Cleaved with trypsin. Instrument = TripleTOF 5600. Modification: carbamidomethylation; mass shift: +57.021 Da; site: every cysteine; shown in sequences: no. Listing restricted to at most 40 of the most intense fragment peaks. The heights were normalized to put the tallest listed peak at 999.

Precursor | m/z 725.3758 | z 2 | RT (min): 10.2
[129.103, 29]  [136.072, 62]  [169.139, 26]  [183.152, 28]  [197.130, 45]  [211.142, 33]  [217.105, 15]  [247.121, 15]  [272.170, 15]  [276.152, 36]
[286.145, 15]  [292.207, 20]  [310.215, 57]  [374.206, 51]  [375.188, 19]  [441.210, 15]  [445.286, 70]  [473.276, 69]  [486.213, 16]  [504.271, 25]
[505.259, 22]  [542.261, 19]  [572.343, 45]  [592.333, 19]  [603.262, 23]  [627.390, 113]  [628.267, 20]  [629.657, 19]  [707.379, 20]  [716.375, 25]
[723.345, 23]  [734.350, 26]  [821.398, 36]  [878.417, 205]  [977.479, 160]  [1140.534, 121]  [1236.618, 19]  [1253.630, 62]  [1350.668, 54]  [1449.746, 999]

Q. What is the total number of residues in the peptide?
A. Peptide length = 13 residues.

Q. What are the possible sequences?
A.
  VPLYVGSTEEVEK (0.99)

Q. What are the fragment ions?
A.
129.103 y1-H2O
197.130 b2
276.152 y2
292.207 b3-H2O
310.215 b3
374.206 int(PLY)
473.276 b4
504.271 y4
572.343 b5
716.375 parent-H2O^2
734.350 y6
821.398 y7
878.417 y8
977.479 y9
1140.534 y10
1236.618 y11-NH3
1253.630 y11
1350.668 y12
1449.746 parent

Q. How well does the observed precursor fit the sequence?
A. m/z (calc) = 725.3772; error = -1.9 ppm.

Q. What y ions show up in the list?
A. y2, y4, y6, y7, y8, y9, y10, y11 and y12.